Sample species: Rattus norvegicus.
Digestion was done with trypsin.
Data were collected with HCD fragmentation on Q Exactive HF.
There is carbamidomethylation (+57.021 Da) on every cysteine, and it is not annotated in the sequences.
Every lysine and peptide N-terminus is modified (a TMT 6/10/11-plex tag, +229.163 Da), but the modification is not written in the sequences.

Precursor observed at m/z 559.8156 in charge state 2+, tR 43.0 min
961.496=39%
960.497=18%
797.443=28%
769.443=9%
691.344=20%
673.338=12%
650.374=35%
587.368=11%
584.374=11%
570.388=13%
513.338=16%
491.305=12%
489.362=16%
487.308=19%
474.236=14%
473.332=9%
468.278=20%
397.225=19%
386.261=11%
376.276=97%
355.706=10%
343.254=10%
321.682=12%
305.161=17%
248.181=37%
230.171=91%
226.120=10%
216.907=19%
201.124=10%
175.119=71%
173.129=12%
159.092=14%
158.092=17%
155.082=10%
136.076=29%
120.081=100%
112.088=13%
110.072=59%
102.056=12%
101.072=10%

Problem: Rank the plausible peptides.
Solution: GVTYFFR - confident, 98%

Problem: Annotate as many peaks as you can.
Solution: 112.088 -> immonium R-NH3; 120.081 -> immonium F; 136.076 -> immonium Y; 158.092 -> y1-NH3; 175.119 -> y1; 230.171 -> whole tag; 305.161 -> y2-NH3; 386.261 -> b2; 487.308 -> b3; 650.374 -> b4; 769.443 -> a5; 797.443 -> b5

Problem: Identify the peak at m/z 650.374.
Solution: The ion b4 gives the peak at m/z 650.374; it corresponds to the first 4 residues (GVTY), charge 1+.

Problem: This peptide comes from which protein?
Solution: Sidekick cell adhesion molecule 1 (Sdk1, A0A8I6A427), residues 1967 to 1973.

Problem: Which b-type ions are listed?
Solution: b2, b3, b4 and b5.

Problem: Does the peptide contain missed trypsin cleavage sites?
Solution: No missed sites.